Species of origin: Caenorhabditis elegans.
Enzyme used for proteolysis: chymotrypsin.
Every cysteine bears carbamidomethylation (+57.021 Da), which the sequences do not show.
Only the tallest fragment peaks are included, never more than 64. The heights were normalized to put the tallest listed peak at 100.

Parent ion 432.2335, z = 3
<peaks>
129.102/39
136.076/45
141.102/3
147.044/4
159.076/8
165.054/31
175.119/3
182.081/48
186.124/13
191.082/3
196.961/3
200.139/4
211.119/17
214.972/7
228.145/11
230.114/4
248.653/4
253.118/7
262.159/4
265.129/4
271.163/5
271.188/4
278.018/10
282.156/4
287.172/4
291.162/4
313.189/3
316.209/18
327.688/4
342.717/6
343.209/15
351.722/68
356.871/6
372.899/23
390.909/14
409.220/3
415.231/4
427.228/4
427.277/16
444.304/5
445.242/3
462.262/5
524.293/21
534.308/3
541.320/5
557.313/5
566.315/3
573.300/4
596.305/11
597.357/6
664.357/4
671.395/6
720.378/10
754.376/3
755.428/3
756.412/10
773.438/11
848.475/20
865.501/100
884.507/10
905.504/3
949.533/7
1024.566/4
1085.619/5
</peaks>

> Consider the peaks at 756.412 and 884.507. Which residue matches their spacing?
Subtraction gives 128.095, which matches the residue mass of lysine (K) (128.095).

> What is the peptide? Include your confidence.
ARAKNGTGKTGAY - 99%

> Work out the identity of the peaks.
* 182.081 = y1
* 136.076 = immonium Y
* 524.293 = b5-NH3
* 211.119 = b2-NH3
* 427.277 = b4
* 596.305 = y6
* 228.145 = b2
* 756.412 = b8
* 884.507 = b9
* 253.118 = y2
* 557.313 = b12++
* 541.320 = b5
* 271.163 = b5++
* 1024.566 = b11-H2O
* 230.114 = internal TGA
* 282.156 = b3-NH3
* 287.172 = internal TGK
* 262.159 = b5-H2O++
* 271.188 = a3
* 291.162 = b6-NH3++
* 754.376 = y8

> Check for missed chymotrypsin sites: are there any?
None present.

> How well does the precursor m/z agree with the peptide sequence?
Against the calculated m/z of 432.2336, the error is -0.2 ppm.

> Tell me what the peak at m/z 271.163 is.
The peak at m/z 271.163 is assigned to b5++, which represents the first 5 residues (ARAKN), charge 2+.

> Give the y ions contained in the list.
y1, y2, y6 and y8.